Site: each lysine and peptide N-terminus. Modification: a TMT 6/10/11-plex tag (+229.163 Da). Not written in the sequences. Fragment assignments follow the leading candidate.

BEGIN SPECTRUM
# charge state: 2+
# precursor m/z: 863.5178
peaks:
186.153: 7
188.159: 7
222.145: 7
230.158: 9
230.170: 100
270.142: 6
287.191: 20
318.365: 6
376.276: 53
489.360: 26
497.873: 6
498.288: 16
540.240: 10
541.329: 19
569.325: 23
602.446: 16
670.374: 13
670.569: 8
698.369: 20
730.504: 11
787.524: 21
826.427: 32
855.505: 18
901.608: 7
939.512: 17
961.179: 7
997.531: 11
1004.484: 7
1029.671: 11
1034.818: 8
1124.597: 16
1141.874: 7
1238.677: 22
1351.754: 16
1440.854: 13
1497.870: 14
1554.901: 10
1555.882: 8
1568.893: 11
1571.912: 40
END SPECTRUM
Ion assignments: 376.276 [y1 +K]; 489.360 [y2 +L]; 602.446 [y3 +L]; 730.504 [y4 +Q]; 787.524 [y5 +G]; 287.191 [b1 +G]; 498.288 [b3 +PN]; 569.325 [b4 +A]; 698.369 [b5 +E]; 826.427 [b6 +Q]; 939.512 [b7 +L]; 1124.597 [b9 +GQ]; 541.329 [a4]; 670.374 [a5]; 540.240 [internal PNAEQ]; 230.170 [cleaved tag]
Proposed peptide: GPNAEQLGQLLK (0.99)
Mods: only the fixed ones
Molecular formula: C71[13C]8H134N18[15N]2O22
Theoretical neutral mass: 1725.0191 Da
Mass error: +1.1 ppm
Bond coverage: 10 of 11
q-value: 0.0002
Protein: Protein phosphatase 6 regulatory subunit 1 (PPP6R1, A0A8I3RRF7)
Position in protein: 481-492
Organism: Canis lupus
Precursor neutral mass: 1725.021 Da
Order taken from the database: P2-N3

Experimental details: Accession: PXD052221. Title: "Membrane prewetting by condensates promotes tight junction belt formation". In terms of species, the sample is from Canis lupus familiaris. The enzyme used for digestion was trypsin. The experiment used Orbitrap Fusion Lumos as its mass spectrometer.